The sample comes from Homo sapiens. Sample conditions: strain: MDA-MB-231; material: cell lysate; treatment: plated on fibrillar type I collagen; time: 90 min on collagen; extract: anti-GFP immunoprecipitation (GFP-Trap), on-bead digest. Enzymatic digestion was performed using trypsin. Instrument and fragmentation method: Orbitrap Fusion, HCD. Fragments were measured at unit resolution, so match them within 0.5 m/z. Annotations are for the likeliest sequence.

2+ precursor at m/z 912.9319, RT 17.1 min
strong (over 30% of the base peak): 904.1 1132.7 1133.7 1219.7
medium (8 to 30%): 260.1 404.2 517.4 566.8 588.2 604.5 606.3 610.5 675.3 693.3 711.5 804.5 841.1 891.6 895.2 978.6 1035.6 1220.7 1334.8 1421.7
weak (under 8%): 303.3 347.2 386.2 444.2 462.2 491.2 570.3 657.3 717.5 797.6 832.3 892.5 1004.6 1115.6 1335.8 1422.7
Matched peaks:
- y2, 303.3
- b5-H2O, 386.2
- b5 or y3, 404.2
- b6, 491.2
- y4, 517.4
- y11^2, 566.8
- b7-H2O, 588.2
- y5, 604.5
- b7, 606.3
- y12^2, 610.5
- b8-H2O, 675.3
- b8, 693.3
- y14^2, 711.5
- y6, 717.5
- y16^2, 797.6
- y7, 804.5
- y17^2, 841.1
- y8, 891.6
- y8 isotope, 892.5
- precursor-H2O^2, 904.1
- y9, 978.6
- y10, 1035.6
- y11-NH3, 1115.6
- y11, 1132.7
- y11 isotope, 1133.7
- y12, 1219.7
- y12 isotope, 1220.7
- y13, 1334.8
- y13 isotope, 1335.8
- y14 or b16, 1421.7
Proposed peptide: GSSGDSDSPGSSSLSLTRK (prob. 0.99)
Elemental formula: C71H121N23O33 | Theoretical neutral mass: 1823.8497 Da | Matched intensity: 88% | Bonds covered: 14 of 18 | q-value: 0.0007 | Taxon: Homo sapiens | Precursor neutral mass: 1823.849 Da